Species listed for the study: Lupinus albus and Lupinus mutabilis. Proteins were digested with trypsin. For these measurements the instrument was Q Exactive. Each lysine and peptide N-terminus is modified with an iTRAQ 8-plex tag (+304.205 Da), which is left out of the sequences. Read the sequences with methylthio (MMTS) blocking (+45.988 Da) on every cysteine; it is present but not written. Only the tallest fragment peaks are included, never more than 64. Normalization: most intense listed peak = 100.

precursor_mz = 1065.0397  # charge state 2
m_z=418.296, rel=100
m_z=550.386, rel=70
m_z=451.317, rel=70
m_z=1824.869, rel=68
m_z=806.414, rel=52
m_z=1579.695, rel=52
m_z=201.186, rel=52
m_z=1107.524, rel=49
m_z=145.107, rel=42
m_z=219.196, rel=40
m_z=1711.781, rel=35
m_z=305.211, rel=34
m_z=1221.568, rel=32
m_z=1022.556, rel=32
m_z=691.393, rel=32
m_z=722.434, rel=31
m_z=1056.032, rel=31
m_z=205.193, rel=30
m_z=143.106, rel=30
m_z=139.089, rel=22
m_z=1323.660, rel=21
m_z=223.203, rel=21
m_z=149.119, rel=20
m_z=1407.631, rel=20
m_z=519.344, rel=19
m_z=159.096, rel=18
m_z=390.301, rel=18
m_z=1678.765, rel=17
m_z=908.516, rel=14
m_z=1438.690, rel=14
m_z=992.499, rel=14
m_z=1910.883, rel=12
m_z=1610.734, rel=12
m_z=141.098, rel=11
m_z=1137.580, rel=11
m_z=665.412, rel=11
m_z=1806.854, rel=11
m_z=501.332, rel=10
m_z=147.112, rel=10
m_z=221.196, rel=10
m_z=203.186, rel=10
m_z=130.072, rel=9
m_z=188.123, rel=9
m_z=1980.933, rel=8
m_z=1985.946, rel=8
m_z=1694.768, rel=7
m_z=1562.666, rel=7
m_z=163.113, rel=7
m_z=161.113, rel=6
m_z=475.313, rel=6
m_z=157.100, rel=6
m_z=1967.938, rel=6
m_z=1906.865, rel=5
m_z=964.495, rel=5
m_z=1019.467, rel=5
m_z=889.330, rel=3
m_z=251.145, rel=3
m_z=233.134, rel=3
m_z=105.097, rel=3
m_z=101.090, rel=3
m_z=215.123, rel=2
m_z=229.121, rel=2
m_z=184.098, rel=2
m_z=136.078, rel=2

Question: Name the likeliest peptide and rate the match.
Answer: ITGDDWDNWGDVK
How sure: 99%
Competing matches: none close

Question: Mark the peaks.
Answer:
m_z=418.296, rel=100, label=b1
m_z=550.386, rel=70, label=y2
m_z=451.317, rel=70, label=y1
m_z=1824.869, rel=68, label=?
m_z=806.414, rel=52, label=b5
m_z=1579.695, rel=52, label=b11
m_z=201.186, rel=52, label=?
m_z=1107.524, rel=49, label=b7
m_z=145.107, rel=42, label=?
m_z=219.196, rel=40, label=?
m_z=1711.781, rel=35, label=y12
m_z=305.211, rel=34, label=tag ion
m_z=1221.568, rel=32, label=b8
m_z=1022.556, rel=32, label=y6
m_z=691.393, rel=32, label=b4
m_z=722.434, rel=31, label=y4
m_z=1056.032, rel=31, label=precursor-H2O++
m_z=205.193, rel=30, label=?
m_z=143.106, rel=30, label=?
m_z=139.089, rel=22, label=?
m_z=1323.660, rel=21, label=y8
m_z=223.203, rel=21, label=?
m_z=149.119, rel=20, label=?
m_z=1407.631, rel=20, label=?
m_z=519.344, rel=19, label=b2
m_z=159.096, rel=18, label=?
m_z=390.301, rel=18, label=a1
m_z=1678.765, rel=17, label=b12
m_z=908.516, rel=14, label=y5
m_z=1438.690, rel=14, label=y9
m_z=992.499, rel=14, label=b6
m_z=1910.883, rel=12, label=?
m_z=1610.734, rel=12, label=y11
m_z=141.098, rel=11, label=?
m_z=1137.580, rel=11, label=y7
m_z=665.412, rel=11, label=y3
m_z=1806.854, rel=11, label=?
m_z=501.332, rel=10, label=b2-H2O
m_z=147.112, rel=10, label=?
m_z=221.196, rel=10, label=?
m_z=203.186, rel=10, label=?
m_z=130.072, rel=9, label=?
m_z=188.123, rel=9, label=?
m_z=1980.933, rel=8, label=?
m_z=1985.946, rel=8, label=?
m_z=1694.768, rel=7, label=y12-NH3
m_z=1562.666, rel=7, label=b11-NH3
m_z=163.113, rel=7, label=?
m_z=161.113, rel=6, label=?
m_z=475.313, rel=6, label=?
m_z=157.100, rel=6, label=?
m_z=1967.938, rel=6, label=?
m_z=1906.865, rel=5, label=?
m_z=964.495, rel=5, label=?
m_z=1019.467, rel=5, label=?
m_z=889.330, rel=3, label=?
m_z=251.145, rel=3, label=?
m_z=233.134, rel=3, label=?
m_z=105.097, rel=3, label=?
m_z=101.090, rel=3, label=?
m_z=215.123, rel=2, label=?
m_z=229.121, rel=2, label=?
m_z=184.098, rel=2, label=?
m_z=136.078, rel=2, label=?

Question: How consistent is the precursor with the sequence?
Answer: The calculated m/z is 1065.0416, so the error is -1.8 ppm.

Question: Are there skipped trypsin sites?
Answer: There are none.

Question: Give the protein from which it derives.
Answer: Alpha-galactosidase (Lalb_Chr23g0277621, A0A6A4ND56, Lupinus albus), residues 273 to 285.